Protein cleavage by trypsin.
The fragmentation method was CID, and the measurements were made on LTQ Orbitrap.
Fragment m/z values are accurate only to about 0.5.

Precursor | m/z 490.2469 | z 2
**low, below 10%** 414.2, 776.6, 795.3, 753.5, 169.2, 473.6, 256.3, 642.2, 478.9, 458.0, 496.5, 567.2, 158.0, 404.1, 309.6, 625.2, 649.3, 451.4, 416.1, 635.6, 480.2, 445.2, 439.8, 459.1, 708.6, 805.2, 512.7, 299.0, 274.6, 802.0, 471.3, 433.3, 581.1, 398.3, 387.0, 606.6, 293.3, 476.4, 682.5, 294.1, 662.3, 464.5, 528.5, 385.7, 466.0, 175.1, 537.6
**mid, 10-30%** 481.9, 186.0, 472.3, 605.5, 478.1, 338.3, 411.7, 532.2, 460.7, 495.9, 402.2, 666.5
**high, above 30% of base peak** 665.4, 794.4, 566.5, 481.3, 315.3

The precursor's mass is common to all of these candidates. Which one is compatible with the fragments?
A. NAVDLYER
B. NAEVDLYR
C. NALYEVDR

B, i.e. NAEVDLYR. b and y ions that find a matching peak: 5 for A, 12 for B and 6 for C.

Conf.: high
Fragment ions:
* 175.1 = y1
* 186.0 = b2
* 315.3 = b3
* 338.3 = y2
* 414.2 = b4
* 451.4 = y3
* 481.3 = prec-H2O++
* 566.5 = y4
* 625.2 = b6-NH3
* 642.2 = b6
* 665.4 = y5
* 666.5 = y5 isotope
* 794.4 = y6
* 795.3 = y6 isotope